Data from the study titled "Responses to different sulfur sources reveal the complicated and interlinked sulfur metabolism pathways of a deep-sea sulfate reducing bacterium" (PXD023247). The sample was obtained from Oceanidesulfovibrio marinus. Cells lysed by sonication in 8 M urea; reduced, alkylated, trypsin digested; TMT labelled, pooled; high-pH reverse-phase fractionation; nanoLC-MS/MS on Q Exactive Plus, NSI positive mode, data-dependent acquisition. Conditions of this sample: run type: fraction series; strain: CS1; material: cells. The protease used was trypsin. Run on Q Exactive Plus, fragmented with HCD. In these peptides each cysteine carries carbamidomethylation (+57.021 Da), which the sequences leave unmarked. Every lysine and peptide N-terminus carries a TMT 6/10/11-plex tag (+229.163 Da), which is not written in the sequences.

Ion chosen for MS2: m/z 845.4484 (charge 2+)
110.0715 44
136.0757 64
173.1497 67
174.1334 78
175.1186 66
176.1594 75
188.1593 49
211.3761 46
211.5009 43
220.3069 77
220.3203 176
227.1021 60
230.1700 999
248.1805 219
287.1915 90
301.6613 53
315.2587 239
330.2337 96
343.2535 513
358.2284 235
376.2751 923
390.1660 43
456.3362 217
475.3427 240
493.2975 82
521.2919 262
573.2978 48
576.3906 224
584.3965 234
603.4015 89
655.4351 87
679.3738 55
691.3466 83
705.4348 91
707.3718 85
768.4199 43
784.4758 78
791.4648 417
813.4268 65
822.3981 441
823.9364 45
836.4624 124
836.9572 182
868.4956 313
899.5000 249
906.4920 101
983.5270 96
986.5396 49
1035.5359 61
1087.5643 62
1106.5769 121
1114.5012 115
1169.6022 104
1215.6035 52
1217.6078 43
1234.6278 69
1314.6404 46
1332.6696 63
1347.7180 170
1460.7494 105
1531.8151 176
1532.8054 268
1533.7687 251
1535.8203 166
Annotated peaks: y_1 at 376.2751, y_2 at 475.3427, y_3 at 576.3906, y_4 at 705.4348, y_5 at 868.4956, y_6 at 983.5270, y_7 at 1169.6022, y_8 at 1332.6696, b_1 at 287.1915, b_2 at 358.2284, b_3 at 521.2919, b_4 at 707.3718, b_5 at 822.3981, b_7 at 1114.5012, a_2 at 330.2337, a_3 at 493.2975, a_4 at 679.3738, immonium Y at 136.0757, whole tag at 230.1700
Sequences that fit:
1) GAYWDYETVK (0.99)
Modifications: only the fixed ones; Calculated mass: 1688.8816 Da; Precursor mass error: +0.4 ppm; Intensity explained: 45%; Cleavages seen: 9 of 9; Measured neutral mass: 1688.882 Da; Residues whose order the peaks leave open: none